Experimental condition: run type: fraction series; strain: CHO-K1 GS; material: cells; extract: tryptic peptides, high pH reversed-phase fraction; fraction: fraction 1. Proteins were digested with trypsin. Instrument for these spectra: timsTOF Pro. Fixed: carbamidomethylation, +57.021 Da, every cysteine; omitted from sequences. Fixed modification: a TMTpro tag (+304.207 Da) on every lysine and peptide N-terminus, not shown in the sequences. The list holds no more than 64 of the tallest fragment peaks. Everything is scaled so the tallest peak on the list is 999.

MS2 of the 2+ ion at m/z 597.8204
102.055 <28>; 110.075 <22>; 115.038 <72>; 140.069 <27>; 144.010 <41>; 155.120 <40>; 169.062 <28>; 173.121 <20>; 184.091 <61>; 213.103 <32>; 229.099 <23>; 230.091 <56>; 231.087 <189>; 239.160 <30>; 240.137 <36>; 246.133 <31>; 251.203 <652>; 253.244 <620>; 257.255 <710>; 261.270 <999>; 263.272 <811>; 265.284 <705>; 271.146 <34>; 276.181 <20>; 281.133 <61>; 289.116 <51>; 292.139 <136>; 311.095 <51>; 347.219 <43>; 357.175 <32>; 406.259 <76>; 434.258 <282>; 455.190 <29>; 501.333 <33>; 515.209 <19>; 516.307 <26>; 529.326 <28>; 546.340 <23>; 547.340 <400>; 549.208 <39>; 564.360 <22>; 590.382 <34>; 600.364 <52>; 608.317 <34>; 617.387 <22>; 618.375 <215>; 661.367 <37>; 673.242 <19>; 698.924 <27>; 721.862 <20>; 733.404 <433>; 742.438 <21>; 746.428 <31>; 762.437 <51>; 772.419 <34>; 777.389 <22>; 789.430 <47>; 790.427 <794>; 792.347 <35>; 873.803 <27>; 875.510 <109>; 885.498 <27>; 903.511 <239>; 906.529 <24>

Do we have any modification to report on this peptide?
Nope.

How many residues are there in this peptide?
8 residues in total.

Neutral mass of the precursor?
It is 1193.626 Da, since (m/z − 1.00728) × 2 gives that value.

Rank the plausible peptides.
1. EIADGLCL, 98%

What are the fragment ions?
790.427 b5+, 733.404 b4+, 547.340 b2+, 434.258 b1+, 903.511 b6+, 618.375 b3+, 875.510 a6+, 406.259 a1+, 600.364 b3-H2O+, 772.419 b5-H2O+, 590.382 a3+, 357.175 internal IADG, 529.326 b2-H2O+, 102.055 imm E, 885.498 b6-H2O+

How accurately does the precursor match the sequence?
Against the calculated m/z of 597.8216, the error is -2.0 ppm.